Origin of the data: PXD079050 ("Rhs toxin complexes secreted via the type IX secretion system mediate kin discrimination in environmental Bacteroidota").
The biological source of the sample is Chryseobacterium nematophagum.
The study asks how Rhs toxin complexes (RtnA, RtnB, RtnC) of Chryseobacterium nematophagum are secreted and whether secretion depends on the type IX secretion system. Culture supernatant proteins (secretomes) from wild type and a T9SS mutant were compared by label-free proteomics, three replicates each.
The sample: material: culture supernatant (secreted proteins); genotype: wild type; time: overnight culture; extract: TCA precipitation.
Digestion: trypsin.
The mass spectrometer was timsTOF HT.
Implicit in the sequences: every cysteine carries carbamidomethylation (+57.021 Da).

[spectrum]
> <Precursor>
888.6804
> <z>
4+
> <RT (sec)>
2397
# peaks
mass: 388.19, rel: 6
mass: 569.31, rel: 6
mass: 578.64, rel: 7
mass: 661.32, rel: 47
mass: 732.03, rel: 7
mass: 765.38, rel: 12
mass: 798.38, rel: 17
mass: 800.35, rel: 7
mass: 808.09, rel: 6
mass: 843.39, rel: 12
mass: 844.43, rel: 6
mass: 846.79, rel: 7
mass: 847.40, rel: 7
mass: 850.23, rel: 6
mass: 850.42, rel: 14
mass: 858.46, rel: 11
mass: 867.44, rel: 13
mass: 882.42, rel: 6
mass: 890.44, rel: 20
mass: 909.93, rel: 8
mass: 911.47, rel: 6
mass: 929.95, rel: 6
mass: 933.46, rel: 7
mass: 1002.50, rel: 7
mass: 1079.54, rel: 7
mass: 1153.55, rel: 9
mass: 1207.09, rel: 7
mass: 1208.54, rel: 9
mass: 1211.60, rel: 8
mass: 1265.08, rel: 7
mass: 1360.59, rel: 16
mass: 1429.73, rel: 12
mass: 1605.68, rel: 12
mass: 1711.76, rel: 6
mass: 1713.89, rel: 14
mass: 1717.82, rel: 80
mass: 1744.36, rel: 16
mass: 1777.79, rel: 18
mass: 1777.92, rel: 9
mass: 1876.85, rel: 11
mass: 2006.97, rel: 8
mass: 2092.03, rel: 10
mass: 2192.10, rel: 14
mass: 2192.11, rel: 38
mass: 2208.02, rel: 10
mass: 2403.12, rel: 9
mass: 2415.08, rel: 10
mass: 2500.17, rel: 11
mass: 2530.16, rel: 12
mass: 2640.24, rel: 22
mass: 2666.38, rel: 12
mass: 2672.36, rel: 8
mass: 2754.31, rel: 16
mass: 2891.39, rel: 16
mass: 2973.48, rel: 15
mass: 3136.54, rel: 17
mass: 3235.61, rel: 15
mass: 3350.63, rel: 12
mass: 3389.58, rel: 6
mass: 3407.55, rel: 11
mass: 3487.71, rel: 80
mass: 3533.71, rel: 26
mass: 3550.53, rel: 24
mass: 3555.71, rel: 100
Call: SNDVYDWHNKTPM(+15.99)TLGHSTVDLIIHPDNTSK, 90%
PTMs: oxidation on M13 | Monoisotopic mass: 3550.6787 Da | Precursor error: +3.9 ppm | Matched intensity: 27% | Cleavages seen: 13 of 30 | Neutral mass: 3550.692 Da | Stretches of unproven order: S1-N2, H8-T11, P12-L15, G16-D21, P26-K31
Assigned peaks: 661.32 y6; 798.38 y7; 3136.54 y27; 2891.39 b25; 2754.31 b24; 1360.59 b11; 2973.48 y26; 3235.61 y28; 2192.10 y20; 867.44 y16++; 843.39 b22+++; 3350.63 y29; 1429.73 y25++; 2415.08 b21; 909.93 b15++; 2672.36 y24; 578.64 y16+++; 911.47 y8; 569.31 y10++